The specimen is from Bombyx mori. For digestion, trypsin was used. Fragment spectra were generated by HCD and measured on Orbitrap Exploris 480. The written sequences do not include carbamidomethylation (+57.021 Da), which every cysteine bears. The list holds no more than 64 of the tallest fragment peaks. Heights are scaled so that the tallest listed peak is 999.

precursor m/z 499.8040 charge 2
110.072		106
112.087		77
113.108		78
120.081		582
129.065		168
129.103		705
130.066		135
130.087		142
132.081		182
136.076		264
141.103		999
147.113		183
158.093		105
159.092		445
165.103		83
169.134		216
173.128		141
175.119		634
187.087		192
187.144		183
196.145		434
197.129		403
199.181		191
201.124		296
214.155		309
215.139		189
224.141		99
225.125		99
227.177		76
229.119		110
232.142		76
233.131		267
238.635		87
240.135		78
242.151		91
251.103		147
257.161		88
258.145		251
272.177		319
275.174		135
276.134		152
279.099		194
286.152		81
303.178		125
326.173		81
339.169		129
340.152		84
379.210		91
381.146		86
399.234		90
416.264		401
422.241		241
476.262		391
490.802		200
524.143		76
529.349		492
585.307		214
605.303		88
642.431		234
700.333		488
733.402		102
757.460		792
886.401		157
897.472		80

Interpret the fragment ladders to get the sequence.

The precursor's neutral mass is 997.593 Da, given m/z 499.8040 and charge 2+.

The y ladder begins at 19.018 (water plus a proton) and is read from the C-terminus:
y1 175.119: +156.101 = R
y2 303.178: +128.059 = Q
y3 416.264: +113.086 = L/I
y4 529.349: +113.085 = L/I
y5 642.431: +113.082 = L/I
y6 757.460: +115.029 = D
Spacing between the final y ion and MH+: 241.14 = a gap that may be L/I + Q (this step gives no order)

So far the sequence reads [241.14 Da]DLLLQR, with masses in place of the unread parts. L = Leu or Ile.

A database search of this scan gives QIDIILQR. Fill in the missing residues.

QI accounts for the 241.14 gap (calc. 241.143).
Peptide mass: 997.592 Da (calculated).

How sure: 99%
Peaks accounted for: 757.460: y6, 175.119: y1, 529.349: y4, 416.264: y3, 214.155: a2, 642.431: y5, 490.802: prec-H2O 2+, 339.169: b3-H2O, 303.178: y2, 158.093: y1-NH3, 224.141: b2-H2O, 225.125: b2-NH3, 242.151: b2, 399.234: y3-NH3, 340.152: b3-NH3, 286.152: y2-NH3, 112.087: imm. R-NH3